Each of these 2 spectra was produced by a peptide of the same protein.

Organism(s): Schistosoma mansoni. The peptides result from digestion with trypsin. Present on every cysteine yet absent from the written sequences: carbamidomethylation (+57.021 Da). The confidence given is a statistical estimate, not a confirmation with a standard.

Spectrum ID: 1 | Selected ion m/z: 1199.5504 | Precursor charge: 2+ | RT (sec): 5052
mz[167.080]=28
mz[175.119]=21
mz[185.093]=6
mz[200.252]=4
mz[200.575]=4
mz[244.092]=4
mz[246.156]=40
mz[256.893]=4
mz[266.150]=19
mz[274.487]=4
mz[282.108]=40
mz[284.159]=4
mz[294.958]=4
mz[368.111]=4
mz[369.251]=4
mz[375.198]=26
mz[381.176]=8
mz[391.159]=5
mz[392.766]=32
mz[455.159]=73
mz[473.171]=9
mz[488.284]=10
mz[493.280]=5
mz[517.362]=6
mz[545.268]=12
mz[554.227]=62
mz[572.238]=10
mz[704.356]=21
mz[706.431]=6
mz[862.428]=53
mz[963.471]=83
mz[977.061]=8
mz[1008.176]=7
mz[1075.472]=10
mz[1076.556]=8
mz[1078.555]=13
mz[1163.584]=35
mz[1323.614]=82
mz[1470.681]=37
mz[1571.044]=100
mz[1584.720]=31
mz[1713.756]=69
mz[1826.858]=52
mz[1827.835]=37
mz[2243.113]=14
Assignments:
175.119 y1 +R
246.156 y2 +A
375.198 y3 +E
488.284 y4 +I
704.356 y6 +SE
862.428 y8 +GT
963.471 y9 +T
1076.556 y10 +I
1163.584 y11 +S
1323.614 y12 +C
1470.681 y13 +F
1584.720 y14 +N
1713.756 y15 +E
1826.858 y16 +I
473.171 b4
572.238 b5 +V
1075.472 b9
455.159 b4-18
554.227 b5-18
167.080 int. PS-18
185.093 int. PS
244.092 int. EN
266.150 int. PSV-18
284.159 int. PSV
391.159 int. ENF
Peptide matches:
  (+42.01)-MDPSVIENFCSITGTSEIEAR 0.99

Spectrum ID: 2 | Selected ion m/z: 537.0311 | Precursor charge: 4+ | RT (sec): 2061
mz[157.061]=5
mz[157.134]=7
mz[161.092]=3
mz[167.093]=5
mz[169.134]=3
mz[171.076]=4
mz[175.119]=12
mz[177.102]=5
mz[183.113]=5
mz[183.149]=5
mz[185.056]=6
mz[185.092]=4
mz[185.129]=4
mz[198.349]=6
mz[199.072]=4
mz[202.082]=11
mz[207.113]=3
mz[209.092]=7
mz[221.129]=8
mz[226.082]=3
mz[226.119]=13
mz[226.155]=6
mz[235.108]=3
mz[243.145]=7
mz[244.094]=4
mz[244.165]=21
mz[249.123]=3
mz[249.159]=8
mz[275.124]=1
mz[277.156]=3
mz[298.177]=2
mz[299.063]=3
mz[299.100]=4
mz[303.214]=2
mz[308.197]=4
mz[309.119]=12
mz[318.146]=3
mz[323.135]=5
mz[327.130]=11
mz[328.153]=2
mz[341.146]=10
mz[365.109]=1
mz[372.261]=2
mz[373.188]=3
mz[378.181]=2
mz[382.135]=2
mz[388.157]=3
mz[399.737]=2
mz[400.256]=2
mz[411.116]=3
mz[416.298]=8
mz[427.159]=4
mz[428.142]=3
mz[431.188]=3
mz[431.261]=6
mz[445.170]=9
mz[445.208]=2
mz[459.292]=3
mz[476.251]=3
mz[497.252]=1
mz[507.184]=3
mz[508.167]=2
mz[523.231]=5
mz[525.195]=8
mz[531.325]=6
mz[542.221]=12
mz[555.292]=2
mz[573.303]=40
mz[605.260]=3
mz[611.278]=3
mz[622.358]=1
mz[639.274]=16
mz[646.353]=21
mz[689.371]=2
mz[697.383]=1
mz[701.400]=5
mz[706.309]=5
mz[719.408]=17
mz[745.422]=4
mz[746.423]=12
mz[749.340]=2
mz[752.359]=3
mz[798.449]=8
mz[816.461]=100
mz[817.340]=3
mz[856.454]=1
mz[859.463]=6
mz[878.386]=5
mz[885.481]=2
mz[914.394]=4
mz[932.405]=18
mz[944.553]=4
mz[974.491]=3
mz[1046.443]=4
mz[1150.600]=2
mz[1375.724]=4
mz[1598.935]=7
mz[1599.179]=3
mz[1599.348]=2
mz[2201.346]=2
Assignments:
244.165 y2 +PK
372.261 y3 +K
459.292 y4 +S
622.358 y5 +Y
719.408 y6 +P
816.461 y7 +P
944.553 y8 +K
697.383 y12^2
202.082 b2 +SN
445.170 b4 +NE
542.221 b5 +P
639.274 b6 +P
752.359 b7 +L
226.155 y2-18
701.400 y6-18
798.449 y7-18
185.056 b2-17
299.100 b3-17
427.159 b4-18
428.142 b4-17
525.195 b5-17
611.278 a6
298.177 int. PLS
308.197 int. PPL
323.135 int. NEP-18
341.146 int. NEP
445.208 int. PPYS
476.251 int. PYSK
573.303 int. PPYSK
Peptide matches:
  SNNEPPLSTFNKPPYSKPK 0.99

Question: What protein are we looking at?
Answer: NSFL1 cofactor p47 (G4VAK6).

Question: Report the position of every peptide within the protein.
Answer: MDPSVIENFCSITGTSEIEAR (1-21), SNNEPPLSTFNKPPYSKPK (63-81).

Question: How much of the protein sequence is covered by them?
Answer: The sequence coverage is 40 of 394 residues, equal to 10%.